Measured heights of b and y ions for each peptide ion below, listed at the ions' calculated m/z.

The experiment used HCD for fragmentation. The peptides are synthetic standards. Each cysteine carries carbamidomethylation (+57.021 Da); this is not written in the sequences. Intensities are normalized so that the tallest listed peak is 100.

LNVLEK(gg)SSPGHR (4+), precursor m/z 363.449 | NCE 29
(156.5926, 3) (y2(2+))
(175.1190, 22) (y1)
(228.1343, 39) (b2)
(233.6297, 45) (y4(2+))
(277.1457, 6) (y5(2+))
(312.1779, 13) (y2)
(320.6617, 4) (y6(2+))
(327.2027, 12) (b3)
(369.1993, 36) (y3)
(441.7307, 13) (y7(2+))
(466.2521, 100) (y4)
(506.2520, 9) (y8(2+))
(553.2841, 28) (y5)
(562.7940, 12) (y9(2+))
(612.3282, 2) (y10(2+))
(640.3162, 60) (y6)
(882.4540, 8) (y7)
(1011.4966, 3) (y8)

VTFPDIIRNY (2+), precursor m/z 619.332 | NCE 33
(182.0812, 3) (y1)
(201.1234, 12) (b2)
(296.1241, 2) (y2)
(445.2445, 1) (b4)
(445.7402, 45) (y7(2+))
(452.2252, 6) (y3)
(519.2744, 17) (y8(2+))
(565.3093, 13) (y4)
(678.3933, 21) (y5)
(793.4203, 27) (y6)
(890.4730, 100) (y7)
(1037.5415, 20) (y8)
(1138.5891, 5) (y9)

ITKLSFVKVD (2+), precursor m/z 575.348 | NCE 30
(134.0448, 3) (y1)
(215.1390, 36) (b2)
(233.1132, 38) (y2)
(343.2340, 27) (b3)
(361.2082, 52) (y3)
(456.3181, 34) (b4)
(459.2946, 9) (b8(2+))
(460.2766, 19) (y4)
(468.2816, 100) (y8(2+))
(508.8288, 33) (b9(2+))
(518.8055, 64) (y9(2+))
(543.3501, 8) (b5)
(607.3450, 16) (y5)
(690.4185, 10) (b6)
(694.3770, 68) (y6)
(789.4869, 45) (b7)
(807.4611, 64) (y7)
(917.5818, 18) (b8)
(935.5560, 40) (y8)

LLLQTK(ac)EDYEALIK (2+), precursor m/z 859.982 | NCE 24
(147.1128, 21) (y1)
(227.1754, 58) (b2)
(260.1969, 42) (y2)
(340.2595, 16) (b3)
(373.2809, 15) (y3)
(444.3181, 14) (y4)
(468.3181, 12) (b4)
(569.3657, 5) (b5)
(573.3607, 7) (y5)
(626.3270, 7) (y10(2+))
(673.8455, 6) (b11(2+))
(690.3563, 36) (y11(2+))
(730.3876, 4) (b12(2+))
(736.4240, 7) (y6)
(739.4713, 5) (b6)
(746.8983, 89) (y12(2+))
(803.4404, 11) (y13(2+))
(851.4509, 57) (y7)
(980.4935, 44) (y8)
(983.5408, 5) (b8)
(1146.6041, 4) (b9)
(1150.5990, 43) (y9)
(1251.6467, 100) (y10)
(1275.6467, 4) (b10)
(1346.6838, 20) (b11)
(1379.7053, 39) (y11)
(1459.7679, 11) (b12)
(1492.7893, 18) (y12)

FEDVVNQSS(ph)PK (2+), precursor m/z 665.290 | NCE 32
(147.1128, 8) (y1)
(244.1656, 12) (y2)
(277.1183, 62) (b2)
(392.1452, 100) (b3)
(411.1639, 7) (y3)
(491.2137, 16) (b4)
(626.2545, 4) (y5)
(740.2975, 56) (y6)
(839.3658, 68) (y7)
(938.4343, 27) (y8)
(1053.4612, 72) (y9)
(1182.5038, 6) (y10)